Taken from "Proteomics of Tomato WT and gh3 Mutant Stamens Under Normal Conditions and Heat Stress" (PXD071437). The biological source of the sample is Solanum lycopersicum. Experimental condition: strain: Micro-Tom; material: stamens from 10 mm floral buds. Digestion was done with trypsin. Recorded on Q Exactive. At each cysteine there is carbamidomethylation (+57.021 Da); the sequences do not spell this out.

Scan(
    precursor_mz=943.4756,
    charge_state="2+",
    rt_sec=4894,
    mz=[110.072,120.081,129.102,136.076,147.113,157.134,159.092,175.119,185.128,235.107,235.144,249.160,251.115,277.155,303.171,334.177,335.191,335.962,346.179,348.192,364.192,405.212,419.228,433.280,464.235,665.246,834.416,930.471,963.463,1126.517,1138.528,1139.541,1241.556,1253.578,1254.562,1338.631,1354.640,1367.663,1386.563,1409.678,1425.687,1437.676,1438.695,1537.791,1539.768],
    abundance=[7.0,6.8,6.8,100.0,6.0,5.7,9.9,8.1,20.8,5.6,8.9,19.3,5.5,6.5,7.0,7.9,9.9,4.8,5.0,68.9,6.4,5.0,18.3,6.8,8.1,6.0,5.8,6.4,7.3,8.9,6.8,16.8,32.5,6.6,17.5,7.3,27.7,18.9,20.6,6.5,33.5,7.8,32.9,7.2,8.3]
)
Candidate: LAYIALDYEQELETSK
Certainty: very strong
Calculated mass: 1884.9357 Da | Precursor error: +0.5 ppm | Bonds covered: 11 of 15 | Neutral mass: 1884.937 Da
Identified fragments:
mz,ion
147.113,y1
335.191,y3
464.235,y4
834.416,y7
963.463,y8
1126.517,y9
1241.556,y10
1354.640,y11
1425.687,y12
185.128,b2
348.192,b3
129.102,y1-H2O
157.134,a2
235.107,internal-AY
249.160,internal-YI-CO
277.155,internal-YI
419.228,internal-AYIA
136.076,immonium Y